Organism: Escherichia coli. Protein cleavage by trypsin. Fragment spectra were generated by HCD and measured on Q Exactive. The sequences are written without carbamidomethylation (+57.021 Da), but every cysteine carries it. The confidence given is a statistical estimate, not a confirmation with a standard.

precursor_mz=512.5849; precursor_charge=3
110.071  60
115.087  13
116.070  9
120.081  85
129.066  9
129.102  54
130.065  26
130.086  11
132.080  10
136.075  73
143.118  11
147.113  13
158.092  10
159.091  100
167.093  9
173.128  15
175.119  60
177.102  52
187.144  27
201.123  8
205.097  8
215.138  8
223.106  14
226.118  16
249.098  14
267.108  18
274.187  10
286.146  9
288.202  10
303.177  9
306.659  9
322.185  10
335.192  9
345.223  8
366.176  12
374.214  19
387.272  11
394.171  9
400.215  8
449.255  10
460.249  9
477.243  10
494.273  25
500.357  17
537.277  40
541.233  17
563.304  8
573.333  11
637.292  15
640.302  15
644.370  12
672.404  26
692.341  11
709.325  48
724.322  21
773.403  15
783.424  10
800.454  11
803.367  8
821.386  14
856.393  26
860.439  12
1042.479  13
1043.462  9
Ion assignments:
- Imm-H, 110.071
- Imm-F, 120.081
- Imm-Y, 136.075
- y1-NH3, 158.092
- Imm-W, 159.091
- y1, 175.119
- internal-FG-CO, 177.102
- internal-FG, 205.097
- internal-EH-H2O, 249.098
- internal-EH, 267.108
- y2, 303.177
- internal-VEH, 366.176
- y3, 374.214
- b4-NH3, 477.243
- b4, 494.273
- y4, 537.277
- y6, 709.325
- y7, 856.393
- y8, 1042.479
Suggested sequence: KVEHWFGDYAQR
Conf.: 0.99
Alternatives: nothing close
Mods: none
Molecular formula: C71H98N20O19
Calculated mass: 1534.7317 Da
Mass error: +0.8 ppm
Bonds covered: 7 of 11
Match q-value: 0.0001
Protein match: T-protein (tyrA, P07023)
Organism: Escherichia coli
Precursor neutral mass: 1534.733 Da
Residues the ladder does not order: K1-H4, G7-D8